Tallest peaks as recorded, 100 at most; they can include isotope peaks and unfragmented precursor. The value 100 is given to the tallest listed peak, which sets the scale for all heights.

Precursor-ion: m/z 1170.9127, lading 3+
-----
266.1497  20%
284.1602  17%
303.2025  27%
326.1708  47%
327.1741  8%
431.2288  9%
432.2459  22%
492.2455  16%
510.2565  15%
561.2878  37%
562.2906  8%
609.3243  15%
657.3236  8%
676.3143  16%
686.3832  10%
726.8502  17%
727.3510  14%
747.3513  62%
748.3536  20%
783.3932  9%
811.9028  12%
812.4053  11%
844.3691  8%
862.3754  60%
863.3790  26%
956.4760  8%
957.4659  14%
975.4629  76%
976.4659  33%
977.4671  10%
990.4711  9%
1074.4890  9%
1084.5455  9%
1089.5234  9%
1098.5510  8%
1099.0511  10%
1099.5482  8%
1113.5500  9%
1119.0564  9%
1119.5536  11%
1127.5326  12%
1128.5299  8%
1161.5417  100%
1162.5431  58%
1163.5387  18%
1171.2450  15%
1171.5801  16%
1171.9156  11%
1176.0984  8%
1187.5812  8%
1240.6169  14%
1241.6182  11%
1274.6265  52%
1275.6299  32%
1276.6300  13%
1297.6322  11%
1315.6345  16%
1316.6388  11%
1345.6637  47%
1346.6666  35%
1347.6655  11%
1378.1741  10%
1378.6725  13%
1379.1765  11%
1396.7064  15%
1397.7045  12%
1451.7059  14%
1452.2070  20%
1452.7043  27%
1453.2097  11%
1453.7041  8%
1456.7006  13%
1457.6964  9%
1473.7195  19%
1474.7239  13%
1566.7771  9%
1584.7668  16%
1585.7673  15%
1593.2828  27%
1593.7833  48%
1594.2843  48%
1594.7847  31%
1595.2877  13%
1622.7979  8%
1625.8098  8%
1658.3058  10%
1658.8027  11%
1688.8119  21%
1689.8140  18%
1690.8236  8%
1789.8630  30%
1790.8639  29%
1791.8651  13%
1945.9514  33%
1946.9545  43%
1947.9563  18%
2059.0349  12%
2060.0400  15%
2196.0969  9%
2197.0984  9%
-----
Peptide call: VPEPSVFSC[Carbamidomethyl]ALQHLGVTSQQALWLDADEEGVK [very high]
Mods: carbamidomethylation on C9; Matched intensity: 87%; Cleavages seen: 23 of 31; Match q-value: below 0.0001; Species: Dicentrarchus labrax
Fragment matches: y3+ at 303.20, y4+ at 432.25, y5+ at 561.29, y6+ at 676.31, y7+ at 747.35, y8+ at 862.38, y9+ at 975.46, y10+ at 1161.54, y11+ at 1274.63, y12+ at 1345.66, y13+ at 1473.72, y15+ at 1688.81, y16+ at 1789.86, y18+ at 1945.95, y19+ at 2059.03, y20+ at 2196.10, y20++ at 1098.55, y25++ at 1378.17, y26++ at 1451.71, y29++ at 1593.28, b3+ at 326.17, b5+ at 510.26, b6+ at 609.32, b10+ at 1074.49, b11+ at 1187.58, b12+ at 1315.63, b13++ at 726.85, b14++ at 783.39, b15+ at 1622.80, b15++ at 811.90, b21++ at 1119.06, y8-H2O+ at 844.37, y13-NH3+ at 1456.70, y14-NH3+ at 1584.77, b5-H2O+ at 492.25, b12-H2O+ at 1297.63, PSV-H2O internal at 266.15, PSV internal at 284.16, PSVF internal at 431.23, PEPSVF internal at 657.32, b3+ isotope at 327.17, y5+ isotope at 562.29, b13++ isotope at 727.35, y7+ isotope at 748.35, b15++ isotope at 812.41, y8+ isotope at 863.38, y9+ isotope at 976.47, y9+ 2nd isotope at 977.47, y20++ isotope at 1099.05, y20++ 2nd isotope at 1099.55, b21++ isotope at 1119.55, y10+ isotope at 1162.54, y10+ 2nd isotope at 1163.54, y11+ isotope at 1275.63, y11+ 2nd isotope at 1276.63, b12+ isotope at 1316.64, y12+ isotope at 1346.67, y12+ 2nd isotope at 1347.67, y25++ isotope at 1378.67, y25++ 2nd isotope at 1379.18, y26++ isotope at 1452.21, y26++ 2nd isotope at 1452.70, y26++ 3rd isotope at 1453.21, y13-NH3+ isotope at 1457.70, y13+ isotope at 1474.72, y14-NH3+ isotope at 1585.77, y29++ isotope at 1593.78, y29++ 2nd isotope at 1594.28, y29++ 3rd isotope at 1594.78, y15+ isotope at 1689.81, y15+ 2nd isotope at 1690.82, y16+ isotope at 1790.86, y16+ 2nd isotope at 1791.87, y18+ isotope at 1946.95, y18+ 2nd isotope at 1947.96, y19+ isotope at 2060.04, y20+ isotope at 2197.10

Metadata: In terms of species, the sample is from Dicentrarchus labrax. Experimental condition: material: liver; time: 85 days of feeding. Proteins were proteolysed with trypsin. Data were collected on Q Exactive.